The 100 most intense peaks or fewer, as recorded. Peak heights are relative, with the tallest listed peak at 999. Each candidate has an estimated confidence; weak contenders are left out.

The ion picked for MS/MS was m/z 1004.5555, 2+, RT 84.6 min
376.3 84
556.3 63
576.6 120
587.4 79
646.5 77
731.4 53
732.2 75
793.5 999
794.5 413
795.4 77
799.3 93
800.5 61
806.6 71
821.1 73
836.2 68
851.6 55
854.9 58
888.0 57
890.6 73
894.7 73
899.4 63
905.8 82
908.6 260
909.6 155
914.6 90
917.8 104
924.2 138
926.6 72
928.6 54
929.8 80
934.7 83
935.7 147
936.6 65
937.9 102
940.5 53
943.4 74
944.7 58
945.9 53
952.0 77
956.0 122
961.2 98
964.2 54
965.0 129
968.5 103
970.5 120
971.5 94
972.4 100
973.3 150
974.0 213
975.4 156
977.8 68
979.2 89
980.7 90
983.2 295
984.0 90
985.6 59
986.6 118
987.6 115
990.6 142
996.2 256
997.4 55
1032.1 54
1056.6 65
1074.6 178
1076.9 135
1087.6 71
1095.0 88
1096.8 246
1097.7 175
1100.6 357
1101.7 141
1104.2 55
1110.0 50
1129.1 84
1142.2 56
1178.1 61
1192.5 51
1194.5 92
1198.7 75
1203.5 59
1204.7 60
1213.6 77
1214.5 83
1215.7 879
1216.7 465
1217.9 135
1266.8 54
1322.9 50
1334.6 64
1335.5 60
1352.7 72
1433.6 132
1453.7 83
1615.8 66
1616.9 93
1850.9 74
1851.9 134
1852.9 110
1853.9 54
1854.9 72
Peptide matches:
* (+229.16)-K(+229.16)VNNADDFPNLFR [secure, 99%]
Calculated mass: 2007.0944 Da; Error: +1.0 ppm; Share of listed intensity explained: 36%; Bond coverage: 7 of 12; Protein: Acetyl-CoA carboxylase 1 (Acaca, Q5SWU9); Protein positions: 322-334; Protein's organism: Mus musculus; Precursor neutral mass: 2007.096 Da
Marked peaks:
y5 646.5
y6 +F 793.5
y7 +D 908.6
b1 +(+229.16)-K(+229.16) 587.4
b4 +VNN 914.6
b5 +A 985.6
b6 +D 1100.6
b7 +D 1215.7
b12(2+) 917.8
y7-18 890.6
b5-17 968.5
b7-17 1198.7
y6 isotope 794.5
y7 isotope 909.6
b6 isotope 1101.7
b7 isotope 1216.7

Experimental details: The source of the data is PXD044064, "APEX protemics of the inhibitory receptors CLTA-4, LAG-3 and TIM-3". The material is from Mus musculus. Sample conditions: strain: CL4 TCR transgenic BALB/c; material: CD8+ cytotoxic T cells; medium: IL-2 medium; extract: streptavidin pull-down of APEX2 biotinylated proteins. Proteins were cut into peptides with trypsin. Precursors were fragmented using CID; instrument: Orbitrap Fusion. Expect fragment mass errors of up to 0.5 m/z.